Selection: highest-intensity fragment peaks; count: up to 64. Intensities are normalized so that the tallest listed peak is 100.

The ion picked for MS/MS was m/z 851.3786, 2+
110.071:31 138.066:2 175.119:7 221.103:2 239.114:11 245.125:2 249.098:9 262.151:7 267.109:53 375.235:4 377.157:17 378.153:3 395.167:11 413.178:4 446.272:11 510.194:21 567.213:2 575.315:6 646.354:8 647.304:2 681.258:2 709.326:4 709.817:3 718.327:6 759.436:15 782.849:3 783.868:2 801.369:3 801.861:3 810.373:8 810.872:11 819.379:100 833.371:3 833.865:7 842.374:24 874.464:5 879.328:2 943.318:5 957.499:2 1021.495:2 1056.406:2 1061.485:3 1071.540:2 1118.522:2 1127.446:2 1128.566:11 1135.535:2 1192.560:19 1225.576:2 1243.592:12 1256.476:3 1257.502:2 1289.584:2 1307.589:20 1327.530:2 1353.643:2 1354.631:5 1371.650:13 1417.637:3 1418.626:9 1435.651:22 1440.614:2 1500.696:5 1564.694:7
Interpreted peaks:
* 175.12 = y1 +R
* 262.15 = y2 +S
* 375.24 = y3 +L
* 446.27 = y4 +A
* 575.32 = y5 +E
* 646.35 = y6 +A
* 759.44 = y7 +L
* 874.46 = y8 +D
* 1021.50 = y9 +M(+15.99)
* 1135.54 = y10 +N
* 1192.56 = y11 +G
* 1307.59 = y12 +N(+0.98)
* 1435.65 = y13 +Q
* 718.33 = y13++
* 1564.69 = y14 +E
* 782.85 = y14++
* 267.11 = b2 +HE
* 395.17 = b3 +Q
* 510.19 = b4 +N(+0.98)
* 567.21 = b5 +G
* 681.26 = b6 +N
* 943.32 = b8 +M(+15.99)D
* 1056.41 = b9 +L
* 1127.45 = b10 +A
* 1256.48 = b11 +E
* 1327.53 = b12 +A
* 1440.61 = b13 +L
* 245.13 = y2-NH3
* 957.50 = y9-CH4SO
* 1071.54 = y10-CH4SO
* 1118.52 = y10-NH3
* 1128.57 = y11-CH4SO
* 1243.59 = y12-CH4SO
* 1289.58 = y12-H2O
* 1371.65 = y13-CH4SO
* 1417.64 = y13-H2O
* 1418.63 = y13-NH3
* 709.33 = y13-H2O++
* 709.82 = y13-NH3++
* 1500.70 = y14-CH4SO
* 249.10 = b2-H2O
* 377.16 = b3-H2O
* 879.33 = b8-CH4SO
* 239.11 = a2
* 819.38 = precursor-CH4SO++
* 842.37 = precursor-H2O++
* 110.07 = imm. H
ID: HEQN(+0.98)GNM(+15.99)DLAEALSR, almost certain, 99%
Modified residues: deamidation on N4 and oxidation on M7 | Formula: C67H108N22O28S | Monoisotopic mass: 1700.7424 Da | Intensity explained: 89% | Order not shown by the fragments: none

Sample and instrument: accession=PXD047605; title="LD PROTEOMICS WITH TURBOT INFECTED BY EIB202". The sample derives from Scophthalmus maximus. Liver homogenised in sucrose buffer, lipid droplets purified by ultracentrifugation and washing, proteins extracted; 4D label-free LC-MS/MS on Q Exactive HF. Sample conditions: material: liver lipid droplets; time: 48 hours post-injection; treatment: PBS injection (control). The digestion used trypsin. The peptide ions were fragmented by HCD; the mass spectrometer was Q Exactive HF.